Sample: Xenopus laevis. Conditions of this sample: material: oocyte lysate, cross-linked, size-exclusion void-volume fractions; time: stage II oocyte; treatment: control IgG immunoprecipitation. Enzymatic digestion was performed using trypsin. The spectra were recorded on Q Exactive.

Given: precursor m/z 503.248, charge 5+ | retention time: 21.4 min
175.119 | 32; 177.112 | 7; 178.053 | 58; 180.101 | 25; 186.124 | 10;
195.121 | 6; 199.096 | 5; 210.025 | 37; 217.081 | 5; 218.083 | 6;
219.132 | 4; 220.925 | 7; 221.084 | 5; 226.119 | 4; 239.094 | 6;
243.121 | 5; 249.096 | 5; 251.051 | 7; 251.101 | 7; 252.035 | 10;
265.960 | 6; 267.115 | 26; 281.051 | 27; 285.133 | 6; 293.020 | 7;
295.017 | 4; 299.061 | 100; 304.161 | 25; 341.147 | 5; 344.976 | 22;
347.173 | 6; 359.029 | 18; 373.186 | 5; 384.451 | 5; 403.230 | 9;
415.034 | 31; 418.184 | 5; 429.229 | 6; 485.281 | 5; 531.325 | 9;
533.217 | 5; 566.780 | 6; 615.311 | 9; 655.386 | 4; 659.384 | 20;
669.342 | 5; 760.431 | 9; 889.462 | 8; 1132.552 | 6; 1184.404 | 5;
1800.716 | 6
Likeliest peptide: LM(+15.99)ELHGEGGGTGKPAGDETGAKVER (probable)
Monoisotopic mass: 2511.2024 Da | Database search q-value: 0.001 | Protein: Small ribosomal subunit protein eS1A (rps3a-a, Q801S3) | Neutral mass: 2511.204 Da | Residues the ladder does not order: L1-K13, A15-D17, G20-A21
Marked peaks: 175.119 -> y1, 226.119 -> int. PAG, 304.161 -> y2, 341.147 -> int. PAGD, 403.230 -> y3, 531.325 -> y4, 566.780 -> y11^2+, 615.311 -> y12^2+, 659.384 -> y6, 760.431 -> y7, 889.462 -> y8, 1132.552 -> y11